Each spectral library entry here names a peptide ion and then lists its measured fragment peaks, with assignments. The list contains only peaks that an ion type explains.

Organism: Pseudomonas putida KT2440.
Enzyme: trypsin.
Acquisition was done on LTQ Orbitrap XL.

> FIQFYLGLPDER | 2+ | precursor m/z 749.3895
120.081 876 Imm-F
136.075 522 Imm-Y
175.119 430 y1
233.164 856 a2
261.159 353 b2
304.161 898 y2
389.217 626 b3
516.242 592 y4
610.306 48 y10-H2O^2+
629.324 114 y5
686.346 999 y6
799.429 636 y7
962.491 701 y8
1109.562 813 y9
1237.623 273 y10
P(correct): 99%

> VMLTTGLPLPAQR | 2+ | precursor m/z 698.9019
175.118 90 y1
203.121 211 a2
215.140 30 internal LT
231.116 336 b2
344.201 31 b3
471.267 159 y4
681.401 999 y6
794.491 40 y7
851.509 253 y8
952.556 218 y9
1053.599 187 y10
1166.689 81 y11
P(correct): 99%